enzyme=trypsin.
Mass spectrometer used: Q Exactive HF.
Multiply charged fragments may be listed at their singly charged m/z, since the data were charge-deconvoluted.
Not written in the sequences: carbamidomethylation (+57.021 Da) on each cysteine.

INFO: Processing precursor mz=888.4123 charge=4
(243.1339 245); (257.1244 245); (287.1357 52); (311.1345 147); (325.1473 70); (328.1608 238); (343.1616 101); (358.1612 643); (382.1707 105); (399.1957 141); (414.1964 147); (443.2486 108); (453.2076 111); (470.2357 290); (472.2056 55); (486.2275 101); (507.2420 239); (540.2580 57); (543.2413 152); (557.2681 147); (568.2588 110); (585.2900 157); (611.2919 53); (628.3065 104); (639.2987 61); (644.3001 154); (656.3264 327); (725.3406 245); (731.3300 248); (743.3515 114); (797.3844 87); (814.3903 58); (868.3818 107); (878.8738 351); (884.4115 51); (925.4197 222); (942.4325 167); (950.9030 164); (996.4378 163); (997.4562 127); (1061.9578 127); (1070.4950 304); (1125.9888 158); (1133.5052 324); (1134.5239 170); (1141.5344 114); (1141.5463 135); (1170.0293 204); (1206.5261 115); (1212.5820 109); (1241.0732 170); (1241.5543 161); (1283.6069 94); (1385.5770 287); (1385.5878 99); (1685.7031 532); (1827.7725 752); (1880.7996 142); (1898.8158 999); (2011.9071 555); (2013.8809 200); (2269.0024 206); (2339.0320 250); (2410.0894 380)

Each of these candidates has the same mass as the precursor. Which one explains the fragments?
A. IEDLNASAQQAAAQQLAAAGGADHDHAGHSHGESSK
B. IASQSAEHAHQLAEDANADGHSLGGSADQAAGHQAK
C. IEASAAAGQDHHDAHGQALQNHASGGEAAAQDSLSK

Best fit: A
b and y ion matches: 28 for A, 0 for B and 1 for C.

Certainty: 99%
Peaks accounted for:
- y(20), 1898.82
- y(19), 1827.77
- b(3), 358.16
- y(21), 2011.91
- y(17), 1685.70
- y(25), 2410.09
- y(18)^2, 878.87
- b(6), 656.33
- y(11), 1133.51
- b(10), 1070.50
- y(24), 2339.03
- y(7), 731.33
- b(7)-H2O, 725.34
- QQ internal, 257.12
- b(2), 243.13
- y(5), 507.24
- AQQ internal, 328.16
- y(9), 925.42
- y(24)^2, 1170.03
- y(23)^2, 1134.52
- y(26)^2, 1241.07
- y(10), 996.44
- y(23)-NH3^2, 1125.99
- b(5), 585.29
- y(6), 644.30
- DLNA internal, 414.20
- y(20)-H2O, 1880.80
- AQQA internal, 399.20
- b(11), 1141.55
- y(21)-H2O^2, 997.46
- y(22)-NH3^2, 1061.96
- b(7), 743.35
- b(5)-NH3, 568.26
- b(12), 1212.58
- y(8), 868.38
- DLN internal, 343.16
- y(13), 1385.59
- b(13), 1283.61
- b(6)-NH3, 639.30
- b(8), 814.39
- EDLN internal, 472.21
- SAQ internal, 287.14